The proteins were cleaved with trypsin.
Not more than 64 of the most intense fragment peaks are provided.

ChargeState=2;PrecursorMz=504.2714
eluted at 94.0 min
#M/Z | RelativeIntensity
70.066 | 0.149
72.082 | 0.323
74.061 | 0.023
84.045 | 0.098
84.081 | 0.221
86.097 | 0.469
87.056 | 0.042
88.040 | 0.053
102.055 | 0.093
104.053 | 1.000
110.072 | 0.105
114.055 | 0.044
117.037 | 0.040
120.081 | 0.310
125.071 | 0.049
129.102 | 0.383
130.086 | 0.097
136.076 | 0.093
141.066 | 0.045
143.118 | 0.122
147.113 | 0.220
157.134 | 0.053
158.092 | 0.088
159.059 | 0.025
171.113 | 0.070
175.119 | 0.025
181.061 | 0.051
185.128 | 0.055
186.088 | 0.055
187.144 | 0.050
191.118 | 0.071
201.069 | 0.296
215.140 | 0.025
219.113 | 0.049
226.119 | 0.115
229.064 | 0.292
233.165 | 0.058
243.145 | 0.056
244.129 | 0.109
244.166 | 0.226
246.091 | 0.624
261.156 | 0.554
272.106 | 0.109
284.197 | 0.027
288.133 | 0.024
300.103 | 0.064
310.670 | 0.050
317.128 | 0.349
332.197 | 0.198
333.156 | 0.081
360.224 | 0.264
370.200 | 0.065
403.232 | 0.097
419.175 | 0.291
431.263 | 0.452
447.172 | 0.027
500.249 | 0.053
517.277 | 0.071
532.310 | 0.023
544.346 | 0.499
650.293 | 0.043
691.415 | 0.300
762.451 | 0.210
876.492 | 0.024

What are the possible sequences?
MNAFLAVNK
Match probability: 99%
Also possible: none

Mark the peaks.
  72.082 imm(V)
  84.081 imm(K-NH3)
  86.097 imm(L/I)
  87.056 imm(N)
  104.053 imm(M)
  120.081 imm(F)
  129.102 y1-H2O+
  130.086 y1-NH3+
  143.118 int(AV-CO)
  147.113 y1+
  157.134 int(LA-CO)
  158.092 int(NA-CO)
  171.113 int(AV)
  185.128 int(LA)
  186.088 int(NA)
  191.118 int(AF-CO)
  219.113 int(AF)
  229.064 b2-NH3+
  243.145 y2-H2O+
  244.129 y2-NH3+
  246.091 b2+
  261.156 y2+
  284.197 int(LAV)
  300.103 b3-NH3+
  317.128 b3+
  332.197 int(AFL)
  333.156 int(NAF)
  360.224 y3+
  403.232 int(AFLA)
  431.263 y4+
  447.172 b4-NH3+
  544.346 y5+
  691.415 y6+
  762.451 y7+
  876.492 y8+